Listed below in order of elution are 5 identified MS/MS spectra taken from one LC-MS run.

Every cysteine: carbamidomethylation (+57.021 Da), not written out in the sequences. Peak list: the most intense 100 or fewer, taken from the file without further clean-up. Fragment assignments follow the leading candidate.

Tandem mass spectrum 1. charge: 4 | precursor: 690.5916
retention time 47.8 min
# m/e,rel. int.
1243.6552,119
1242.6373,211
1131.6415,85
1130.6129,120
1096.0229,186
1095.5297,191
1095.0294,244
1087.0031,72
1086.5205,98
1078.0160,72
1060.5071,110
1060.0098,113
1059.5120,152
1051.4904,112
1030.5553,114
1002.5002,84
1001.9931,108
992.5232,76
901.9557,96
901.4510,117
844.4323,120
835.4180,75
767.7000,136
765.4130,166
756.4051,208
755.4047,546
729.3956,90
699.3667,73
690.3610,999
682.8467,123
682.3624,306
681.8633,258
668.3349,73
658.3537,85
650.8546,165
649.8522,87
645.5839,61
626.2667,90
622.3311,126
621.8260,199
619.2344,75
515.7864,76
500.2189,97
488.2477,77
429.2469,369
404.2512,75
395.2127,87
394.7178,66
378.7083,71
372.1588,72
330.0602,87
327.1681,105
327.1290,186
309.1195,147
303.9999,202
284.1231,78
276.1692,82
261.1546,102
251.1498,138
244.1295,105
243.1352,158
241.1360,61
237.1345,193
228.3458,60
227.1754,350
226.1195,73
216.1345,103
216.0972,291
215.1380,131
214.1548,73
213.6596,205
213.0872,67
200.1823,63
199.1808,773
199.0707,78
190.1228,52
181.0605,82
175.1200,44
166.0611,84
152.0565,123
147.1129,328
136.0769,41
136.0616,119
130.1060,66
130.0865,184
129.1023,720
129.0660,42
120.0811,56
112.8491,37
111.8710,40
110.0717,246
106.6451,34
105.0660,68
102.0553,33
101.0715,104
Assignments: 147.1129 y1, 261.1546 y2, 429.2469 y4, 658.3537 y6, 755.4047 y7, 1030.5553 y9, 515.7864 y9++, 1242.6373 y11, 621.8260 y11++, 729.3956 y13++, 844.4323 y15++, 901.4510 y16++, 1001.9931 y18++, 668.3349 y18+++, 1059.5120 y19++, 1095.0294 y20++, 227.1754 b2, 1051.4904 b19++, 129.1023 y1-H2O, 130.0865 y1-NH3, 244.1295 y2-NH3, 835.4180 y15-H2O++, 1086.5205 y20-NH3++, 199.1808 a2, 213.0872 internal-PD, 215.1380 internal-LE-CO, 216.0972 internal-SQ, 216.1345 internal-SK, 226.1195 internal-QP, 243.1352 internal-LE, 276.1692 internal-FK, 327.1681 internal-PTQ, 488.2477 internal-KPDF, 101.0715 Q immonium, 102.0553 E immonium, 120.0811 F immonium, 130.1060 y1-H2O isotope, 200.1823 a2 isotope, 622.3311 y11++ isotope, 756.4051 y7 isotope, 901.9557 y16++ isotope, 1002.5002 y18++ isotope, 1060.0098 y19++ isotope, 1060.5071 y19++ 2nd isotope, 1095.5297 y20++ isotope, 1096.0229 y20++ 2nd isotope
ID: ILESQADSNNTESKPDFKPTQPANK - firm
Formula: C117H187N33O44
Monoisotopic mass: 2758.3410 Da
Bond coverage: 14 of 24
Protein: Thiamine pyrophosphate enzyme TPP-binding domain-containing protein (HCBAA847_0916, A0AAI8MM56)

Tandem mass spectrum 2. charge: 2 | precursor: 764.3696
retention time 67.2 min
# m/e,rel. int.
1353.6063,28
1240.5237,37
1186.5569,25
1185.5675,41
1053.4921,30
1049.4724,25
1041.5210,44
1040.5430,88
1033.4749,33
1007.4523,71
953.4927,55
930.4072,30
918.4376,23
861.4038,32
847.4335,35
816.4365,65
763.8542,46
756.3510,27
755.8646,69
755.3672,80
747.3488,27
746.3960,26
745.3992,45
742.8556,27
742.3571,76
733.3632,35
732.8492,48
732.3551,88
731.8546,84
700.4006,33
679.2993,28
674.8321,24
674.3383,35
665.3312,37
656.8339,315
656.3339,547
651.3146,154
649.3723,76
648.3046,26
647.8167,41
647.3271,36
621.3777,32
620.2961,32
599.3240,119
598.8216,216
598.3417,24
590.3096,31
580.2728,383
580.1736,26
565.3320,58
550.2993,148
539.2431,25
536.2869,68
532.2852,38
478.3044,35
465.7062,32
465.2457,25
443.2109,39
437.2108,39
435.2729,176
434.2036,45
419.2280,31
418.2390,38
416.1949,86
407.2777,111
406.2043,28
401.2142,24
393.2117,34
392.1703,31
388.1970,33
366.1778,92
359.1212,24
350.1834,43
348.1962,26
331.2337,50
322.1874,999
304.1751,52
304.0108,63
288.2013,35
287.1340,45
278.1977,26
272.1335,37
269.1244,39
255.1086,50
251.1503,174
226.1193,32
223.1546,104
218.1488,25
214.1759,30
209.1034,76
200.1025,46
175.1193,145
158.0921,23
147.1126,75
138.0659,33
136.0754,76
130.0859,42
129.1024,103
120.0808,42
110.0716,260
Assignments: 175.1193 y1, 288.2013 y2, 598.3417 y4, 745.3992 y5, 816.4365 y6, 953.4927 y7, 1040.5430 y8, 598.8216 y9++, 656.3339 y10++, 392.1703 b7++, 930.4072 b8, 465.7062 b8++, 539.2431 b9++, 1240.5237 b10, 1353.6063 b11, 158.0921 y1-NH3, 590.3096 y9-NH3++, 647.3271 y10-H2O++, 647.8167 y10-NH3++, 755.3672 p-H2O++, 366.1778 internal-AFF, 110.0716 H immonium, 120.0808 F immonium, 136.0754 Y immonium, 599.3240 y9++ isotope, 656.8339 y10++ isotope, 746.3960 y5 isotope, 755.8646 p-H2O++ isotope
ID: TDDRSHAFFYIR - firm
Formula: C69H98N20O20
Monoisotopic mass: 1526.7266 Da
Bond coverage: 10 of 11
Protein: Outer membrane protein (HCBAA847_1840, A0AAI8QHQ9)

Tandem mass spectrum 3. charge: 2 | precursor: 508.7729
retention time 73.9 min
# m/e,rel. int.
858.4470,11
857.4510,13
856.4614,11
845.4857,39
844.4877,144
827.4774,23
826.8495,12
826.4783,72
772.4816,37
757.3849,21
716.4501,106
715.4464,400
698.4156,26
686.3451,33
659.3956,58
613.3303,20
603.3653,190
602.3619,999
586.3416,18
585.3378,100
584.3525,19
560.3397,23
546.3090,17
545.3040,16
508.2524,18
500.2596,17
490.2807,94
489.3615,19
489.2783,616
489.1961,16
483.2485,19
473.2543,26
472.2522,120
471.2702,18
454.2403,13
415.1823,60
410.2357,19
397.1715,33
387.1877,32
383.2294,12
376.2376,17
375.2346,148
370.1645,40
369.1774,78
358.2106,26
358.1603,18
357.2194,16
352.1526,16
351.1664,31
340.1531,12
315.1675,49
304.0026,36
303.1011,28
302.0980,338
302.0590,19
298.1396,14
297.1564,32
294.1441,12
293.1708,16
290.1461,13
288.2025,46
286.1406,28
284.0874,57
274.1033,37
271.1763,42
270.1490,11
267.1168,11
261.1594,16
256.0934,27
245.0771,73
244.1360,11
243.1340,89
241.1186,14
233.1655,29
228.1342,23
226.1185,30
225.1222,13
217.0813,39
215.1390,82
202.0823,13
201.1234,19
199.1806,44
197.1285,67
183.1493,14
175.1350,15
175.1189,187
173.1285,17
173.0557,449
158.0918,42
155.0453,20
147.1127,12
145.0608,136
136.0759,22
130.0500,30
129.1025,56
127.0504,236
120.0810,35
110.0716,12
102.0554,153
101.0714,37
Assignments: 175.1189 y1, 288.2025 y2, 375.2346 y3, 489.2783 y4, 602.3619 y5, 715.4464 y6, 844.4877 y7, 173.0557 b2, 302.0980 b3, 415.1823 b4, 158.0918 y1-NH3, 271.1763 y2-NH3, 358.2106 y3-NH3, 471.2702 y4-H2O, 472.2522 y4-NH3, 584.3525 y5-H2O, 585.3378 y5-NH3, 293.1708 y5-NH3++, 698.4156 y6-NH3, 826.4783 y7-H2O, 155.0453 b2-H2O, 284.0874 b3-H2O, 397.1715 b4-H2O, 145.0608 a2, 274.1033 a3, 387.1877 a4, 500.2596 p-NH3++, 173.1285 internal-SL-CO, 201.1234 internal-SL, 202.0823 internal-NS, 215.1390 internal-EL-CO, 217.0813 internal-DE-CO, 225.1222 internal-EL-H2O, 228.1342 internal-LN, 243.1340 internal-EL, 245.0771 internal-DE, 297.1564 internal-LNS-H2O, 315.1675 internal-LNS, 340.1531 internal-DEL-H2O, 358.1603 internal-DEL, 102.0554 E immonium, 244.1360 internal-EL isotope, 303.1011 b3 isotope, 376.2376 y3 isotope, 473.2543 y4-NH3 isotope, 490.2807 y4 isotope, 586.3416 y5-NH3 isotope, 603.3653 y5 isotope, 716.4501 y6 isotope, 827.4774 y7-H2O isotope, 845.4857 y7 isotope
ID: GDELLNSLR - firm
Formula: C42H73N13O16
Monoisotopic mass: 1015.5298 Da
Bond coverage: 7 of 8
Protein: NADH dehydrogenase subunit E (HCBAA847_0674, A0AAI8MLR3)

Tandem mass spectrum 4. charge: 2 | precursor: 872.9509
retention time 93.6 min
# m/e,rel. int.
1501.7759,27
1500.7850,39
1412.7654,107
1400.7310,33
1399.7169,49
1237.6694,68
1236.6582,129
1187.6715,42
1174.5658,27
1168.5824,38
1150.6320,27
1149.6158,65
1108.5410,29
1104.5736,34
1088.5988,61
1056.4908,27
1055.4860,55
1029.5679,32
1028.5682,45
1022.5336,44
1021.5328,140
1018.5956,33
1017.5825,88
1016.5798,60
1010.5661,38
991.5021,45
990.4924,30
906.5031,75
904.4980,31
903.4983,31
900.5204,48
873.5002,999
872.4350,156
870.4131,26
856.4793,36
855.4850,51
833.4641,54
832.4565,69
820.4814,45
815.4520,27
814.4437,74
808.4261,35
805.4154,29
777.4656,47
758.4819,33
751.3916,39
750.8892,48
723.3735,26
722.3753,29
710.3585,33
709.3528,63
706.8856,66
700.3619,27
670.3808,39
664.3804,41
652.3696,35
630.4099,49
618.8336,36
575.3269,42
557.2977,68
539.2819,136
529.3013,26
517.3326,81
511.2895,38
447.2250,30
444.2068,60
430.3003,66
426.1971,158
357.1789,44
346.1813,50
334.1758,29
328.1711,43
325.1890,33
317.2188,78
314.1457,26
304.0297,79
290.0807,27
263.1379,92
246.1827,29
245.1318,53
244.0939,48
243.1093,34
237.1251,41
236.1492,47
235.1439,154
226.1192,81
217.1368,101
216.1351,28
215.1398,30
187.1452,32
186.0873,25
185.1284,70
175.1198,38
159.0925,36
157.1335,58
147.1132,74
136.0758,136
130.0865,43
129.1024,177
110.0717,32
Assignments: 175.1198 y1, 777.4656 y6, 906.5031 y7, 1021.5328 y8, 1149.6158 y9, 575.3269 y9++, 1236.6582 y10, 618.8336 y10++, 1399.7169 y11, 700.3619 y11++, 1500.7850 y12, 750.8892 y12++, 245.1318 b2, 346.1813 b3, 328.1711 b3-H2O, 217.1368 a2, 136.0758 Y immonium, 751.3916 y12++ isotope, 1022.5336 y8 isotope, 1237.6694 y10 isotope, 1400.7310 y11 isotope, 1501.7759 y12 isotope
ID: MLTYSKDEFLQTLR - firm
Formula: C78H125N19O24S
Monoisotopic mass: 1743.8866 Da
Bond coverage: 8 of 13
Protein: Diaminopimelate epimerase (dapF, A0ABN0BAS2)

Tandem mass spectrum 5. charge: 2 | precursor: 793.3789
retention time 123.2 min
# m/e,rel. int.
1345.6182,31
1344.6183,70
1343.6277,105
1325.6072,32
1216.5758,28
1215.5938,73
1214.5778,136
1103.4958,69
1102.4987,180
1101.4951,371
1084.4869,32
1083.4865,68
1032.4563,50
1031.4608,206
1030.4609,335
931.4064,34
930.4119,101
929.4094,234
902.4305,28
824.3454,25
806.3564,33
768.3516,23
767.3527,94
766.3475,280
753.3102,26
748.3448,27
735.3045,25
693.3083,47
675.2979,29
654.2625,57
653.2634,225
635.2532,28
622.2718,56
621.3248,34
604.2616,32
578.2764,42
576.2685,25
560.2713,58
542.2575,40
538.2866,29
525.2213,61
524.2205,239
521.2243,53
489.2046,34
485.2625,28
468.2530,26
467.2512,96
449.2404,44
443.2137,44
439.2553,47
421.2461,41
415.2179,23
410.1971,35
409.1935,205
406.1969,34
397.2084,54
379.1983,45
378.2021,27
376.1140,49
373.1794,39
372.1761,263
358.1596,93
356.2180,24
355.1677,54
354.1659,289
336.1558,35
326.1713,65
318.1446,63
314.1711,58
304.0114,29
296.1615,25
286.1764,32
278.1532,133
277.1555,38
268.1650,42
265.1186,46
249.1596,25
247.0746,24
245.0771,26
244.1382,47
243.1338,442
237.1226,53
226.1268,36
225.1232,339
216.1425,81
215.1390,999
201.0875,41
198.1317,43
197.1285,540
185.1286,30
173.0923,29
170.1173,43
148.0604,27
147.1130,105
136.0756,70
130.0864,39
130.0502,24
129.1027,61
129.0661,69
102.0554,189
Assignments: 147.1130 y1, 278.1532 y2, 409.1935 y3, 524.2205 y4, 653.2634 y5, 766.3475 y6, 929.4094 y7, 1030.4609 y8, 1101.4951 y9, 1214.5778 y10, 1343.6277 y11, 243.1338 b2, 372.1761 b3, 485.2625 b4, 129.1027 y1-H2O, 130.0864 y1-NH3, 635.2532 y5-H2O, 1083.4865 y9-H2O, 1325.6072 y11-H2O, 225.1232 b2-H2O, 354.1659 b3-H2O, 467.2512 b4-H2O, 538.2866 b5-H2O, 102.0554 a1, 215.1390 a2, 173.0923 internal-AT, 185.1286 internal-LA, 237.1226 internal-TY-CO, 245.0771 internal-ED, 247.0746 internal-DM, 249.1596 internal-YL-CO, 265.1186 internal-TY, 268.1650 internal-LAT-H2O, 277.1555 internal-YL, 286.1764 internal-LAT, 296.1615 internal-ELA-H2O, 314.1711 internal-ELA, 318.1446 internal-ATY-H2O, 336.1558 internal-ATY, 356.2180 internal-IEL, 358.1596 internal-LED, 376.1140 internal-EDM, 378.2021 internal-TYL, 406.1969 internal-YLE, 415.2179 internal-ELAT, 449.2404 internal-LATY, 489.2046 internal-LEDM, 521.2243 internal-YLED, 136.0756 Y immonium, 216.1425 a2 isotope, 226.1268 b2-H2O isotope, 244.1382 b2 isotope, 355.1677 b3-H2O isotope, 373.1794 b3 isotope, 410.1971 y3 isotope, 468.2530 b4-H2O isotope, 525.2213 y4 isotope, 654.2625 y5 isotope, 767.3527 y6 isotope, 768.3516 y6 2nd isotope, 930.4119 y7 isotope, 1031.4608 y8 isotope, 1032.4563 y8 2nd isotope, 1084.4869 y9-H2O isotope, 1102.4987 y9 isotope, 1103.4958 y9 2nd isotope
ID: EIELATYLEDMMK - firm
Formula: C69H112N14O24S2
Monoisotopic mass: 1584.7415 Da
Bond coverage: 11 of 12
Protein: Flagellar motor switch protein FliN (fliN, A0AAI8MNZ4)

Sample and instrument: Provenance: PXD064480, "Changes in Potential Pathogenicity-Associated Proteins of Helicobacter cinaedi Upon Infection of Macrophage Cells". Organism(s): Helicobacter cinaedi CCUG 18818 = ATCC BAA-847. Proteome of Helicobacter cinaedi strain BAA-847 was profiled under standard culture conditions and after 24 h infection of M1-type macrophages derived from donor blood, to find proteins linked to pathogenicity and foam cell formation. Protease used: trypsin. Acquisition instrument: Q Exactive HF.